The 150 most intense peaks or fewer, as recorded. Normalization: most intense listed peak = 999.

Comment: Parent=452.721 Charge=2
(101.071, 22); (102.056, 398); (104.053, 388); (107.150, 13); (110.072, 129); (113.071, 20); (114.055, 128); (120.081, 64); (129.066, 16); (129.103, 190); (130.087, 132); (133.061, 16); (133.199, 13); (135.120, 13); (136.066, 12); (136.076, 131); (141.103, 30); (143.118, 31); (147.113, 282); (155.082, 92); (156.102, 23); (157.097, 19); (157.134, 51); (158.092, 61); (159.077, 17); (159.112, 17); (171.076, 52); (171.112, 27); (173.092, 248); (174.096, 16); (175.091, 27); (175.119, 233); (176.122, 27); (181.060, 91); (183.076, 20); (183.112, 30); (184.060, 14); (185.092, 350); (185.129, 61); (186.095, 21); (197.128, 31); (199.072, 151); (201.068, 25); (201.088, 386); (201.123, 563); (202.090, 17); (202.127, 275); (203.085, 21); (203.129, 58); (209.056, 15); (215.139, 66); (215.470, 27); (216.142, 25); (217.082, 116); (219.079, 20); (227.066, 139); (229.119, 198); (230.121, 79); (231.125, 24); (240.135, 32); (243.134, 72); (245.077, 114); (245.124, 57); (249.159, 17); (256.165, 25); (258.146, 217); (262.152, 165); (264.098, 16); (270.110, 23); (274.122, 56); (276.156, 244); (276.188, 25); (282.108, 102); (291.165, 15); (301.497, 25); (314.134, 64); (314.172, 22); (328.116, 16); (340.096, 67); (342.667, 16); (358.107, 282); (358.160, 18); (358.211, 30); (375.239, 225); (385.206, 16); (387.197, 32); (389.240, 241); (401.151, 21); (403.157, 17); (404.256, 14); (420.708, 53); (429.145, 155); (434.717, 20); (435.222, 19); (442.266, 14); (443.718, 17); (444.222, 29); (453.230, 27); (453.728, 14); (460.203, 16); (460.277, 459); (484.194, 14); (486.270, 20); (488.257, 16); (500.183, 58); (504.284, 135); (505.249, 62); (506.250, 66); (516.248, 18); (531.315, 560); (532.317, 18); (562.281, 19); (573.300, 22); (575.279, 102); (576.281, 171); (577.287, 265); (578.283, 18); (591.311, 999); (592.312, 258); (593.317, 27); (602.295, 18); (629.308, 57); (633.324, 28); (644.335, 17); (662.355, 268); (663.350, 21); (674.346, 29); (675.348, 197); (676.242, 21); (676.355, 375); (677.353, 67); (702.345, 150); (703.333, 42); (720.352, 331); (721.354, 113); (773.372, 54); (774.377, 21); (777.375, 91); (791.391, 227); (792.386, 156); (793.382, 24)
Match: [Acetyl]-AAESELSR - secure, 99%
Modified residues: acetylation on the N-terminus; Formula: C36H61N11O16; Share of listed intensity explained: 30%; Backbone bonds with an ion: 7 of 7; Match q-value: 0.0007; Protein: Condensin-2 complex subunit D3 (NCAPD3, A0A8V1A9M5); Species: Gallus gallus; Order taken from the database: none
Marked peaks: 591.311 y5, 102.056 E immonium, 185.092 b2, 720.352 y6, 592.312 y5 13C, 175.119 y1, 791.391 y7, 375.239 y3, 262.152 y2, 702.345 y6-H2O, 504.284 y4, 114.055 b1, 721.354 y6 13C, 314.134 b3, 158.092 y1-NH3, 245.124 y2-NH3, 773.372 y7-H2O, 703.333 y6-NH3, 387.197 y7-H2O++, 358.211 y3-NH3, 176.122 y1 13C, 593.317 y5 13C2, 573.300 y5-H2O, 774.377 y7-H2O 13C, 186.095 b2 13C, 486.270 y4-H2O, 157.097 a2, 443.718 precursor-H2O++

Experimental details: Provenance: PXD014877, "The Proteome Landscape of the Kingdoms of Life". The sample: organism: Gallus gallus; fraction: high-pH fraction 7. Protein cleavage by trypsin. These are HCD spectra acquired on Q Exactive.